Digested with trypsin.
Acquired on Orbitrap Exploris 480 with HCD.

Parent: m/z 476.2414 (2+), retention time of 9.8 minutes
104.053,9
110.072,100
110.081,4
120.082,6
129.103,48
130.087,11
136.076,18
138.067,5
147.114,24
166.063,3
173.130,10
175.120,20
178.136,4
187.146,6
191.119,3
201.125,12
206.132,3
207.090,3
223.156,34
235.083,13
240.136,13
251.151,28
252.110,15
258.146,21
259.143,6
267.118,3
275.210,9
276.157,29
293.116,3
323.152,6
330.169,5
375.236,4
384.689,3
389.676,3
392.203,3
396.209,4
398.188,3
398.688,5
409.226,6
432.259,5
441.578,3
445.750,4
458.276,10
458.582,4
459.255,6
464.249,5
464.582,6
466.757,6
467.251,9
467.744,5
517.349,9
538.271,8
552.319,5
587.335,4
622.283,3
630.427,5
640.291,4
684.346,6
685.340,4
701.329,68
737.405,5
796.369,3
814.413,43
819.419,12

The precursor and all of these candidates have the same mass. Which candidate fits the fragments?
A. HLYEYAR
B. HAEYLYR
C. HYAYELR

The answer is A.

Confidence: firm
Labelled peaks: [(110.07, "immonium H"), (701.33, "y5"), (814.41, "y6"), (223.16, "a2"), (251.15, "b2"), (175.12, "y1"), (136.08, "immonium Y"), (409.23, "y3"), (396.21, "b3-H2O"), (293.12, "internal-YE")]